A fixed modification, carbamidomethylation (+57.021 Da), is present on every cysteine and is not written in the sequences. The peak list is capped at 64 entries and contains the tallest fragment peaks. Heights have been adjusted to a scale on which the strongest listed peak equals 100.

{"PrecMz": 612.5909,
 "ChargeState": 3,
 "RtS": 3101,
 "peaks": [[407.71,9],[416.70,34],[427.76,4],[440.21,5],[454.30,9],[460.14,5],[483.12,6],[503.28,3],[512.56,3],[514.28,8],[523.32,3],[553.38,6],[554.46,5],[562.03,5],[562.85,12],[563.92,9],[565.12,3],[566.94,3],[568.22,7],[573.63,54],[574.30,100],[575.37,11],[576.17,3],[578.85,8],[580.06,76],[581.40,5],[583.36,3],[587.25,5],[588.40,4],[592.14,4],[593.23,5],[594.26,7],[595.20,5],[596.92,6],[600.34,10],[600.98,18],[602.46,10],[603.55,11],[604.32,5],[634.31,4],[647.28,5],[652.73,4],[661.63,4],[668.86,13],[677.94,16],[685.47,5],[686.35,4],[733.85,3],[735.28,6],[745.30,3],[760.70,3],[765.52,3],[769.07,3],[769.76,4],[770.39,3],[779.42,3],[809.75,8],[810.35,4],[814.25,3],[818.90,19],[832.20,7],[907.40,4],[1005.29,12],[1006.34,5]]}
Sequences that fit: {"SPSPPPDGS[Phospho]PAAT[Phospho]PEIR": "doubtful, 30%", "S[Phospho]PSPPPDGS[Phospho]PAATPEIR": "doubtful, 30%", "SPS[Phospho]PPPDGS[Phospho]PAATPEIR": "doubtful, 20%", "S[Phospho]PS[Phospho]PPPDGSPAATPEIR": "doubtful, 5%"}
The doubt is over which residue is modified.
Observed mass: 1834.751 Da
Fragment annotation under the best match: 580.06 (parent-H3PO4+++), 677.94 (b7 or y5-NH3), 735.28 (b8)

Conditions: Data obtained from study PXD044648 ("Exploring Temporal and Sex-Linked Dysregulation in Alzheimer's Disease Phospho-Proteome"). The specimen is from Mus musculus. The digesting enzyme was trypsin. Mass spectrometer: LTQ Orbitrap Elite. Fragmentation method: CID. Fragments were measured at unit resolution, so match them within 0.5 m/z.